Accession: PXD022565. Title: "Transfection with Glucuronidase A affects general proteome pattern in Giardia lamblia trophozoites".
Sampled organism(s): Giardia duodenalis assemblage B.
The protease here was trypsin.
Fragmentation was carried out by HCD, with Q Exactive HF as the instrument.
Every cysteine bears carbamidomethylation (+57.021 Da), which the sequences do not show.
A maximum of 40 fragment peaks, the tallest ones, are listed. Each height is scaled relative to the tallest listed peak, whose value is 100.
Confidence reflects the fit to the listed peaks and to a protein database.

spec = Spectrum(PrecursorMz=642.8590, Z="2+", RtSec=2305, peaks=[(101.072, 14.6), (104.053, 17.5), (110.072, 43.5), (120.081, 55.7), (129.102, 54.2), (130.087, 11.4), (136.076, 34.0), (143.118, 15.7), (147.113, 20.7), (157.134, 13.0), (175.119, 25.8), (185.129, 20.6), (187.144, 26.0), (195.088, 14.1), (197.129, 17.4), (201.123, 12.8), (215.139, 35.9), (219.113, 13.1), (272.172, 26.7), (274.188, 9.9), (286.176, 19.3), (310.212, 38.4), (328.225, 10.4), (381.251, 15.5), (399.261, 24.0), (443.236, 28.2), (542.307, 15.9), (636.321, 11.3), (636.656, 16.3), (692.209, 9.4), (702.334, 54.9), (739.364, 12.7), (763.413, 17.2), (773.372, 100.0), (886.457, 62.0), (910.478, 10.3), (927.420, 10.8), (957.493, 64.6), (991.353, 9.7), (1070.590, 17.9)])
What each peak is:
* 175.119 = y1+ +R
* 272.172 = y2+ +P
* 443.236 = y4+ +GN
* 542.307 = y5+ +V
* 702.334 = y6+ +C
* 773.372 = y7+ +A
* 886.457 = y8+ +L
* 957.493 = y9+ +A
* 215.139 = b2+ +LT
* 328.225 = b3+ +I
* 399.261 = b4+ +A
* 197.129 = b2-H2O+
* 310.212 = b3-H2O+
* 381.251 = b4-H2O+
* 187.144 = a2+
* 157.134 = internal-IA-CO
* 185.129 = internal-IA
* 286.176 = internal-TIA
Interpretation: LTIALACVGNPR
P(correct): 99%
Modified residues: only the fixed ones | Molecular formula: C55H97N17O16S | Monoisotopic mass: 1283.7020 Da | Error: +1.1 ppm | Share of listed intensity explained: 58% | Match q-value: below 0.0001 | Residues the ladder does not order: L1-T2, G9-N10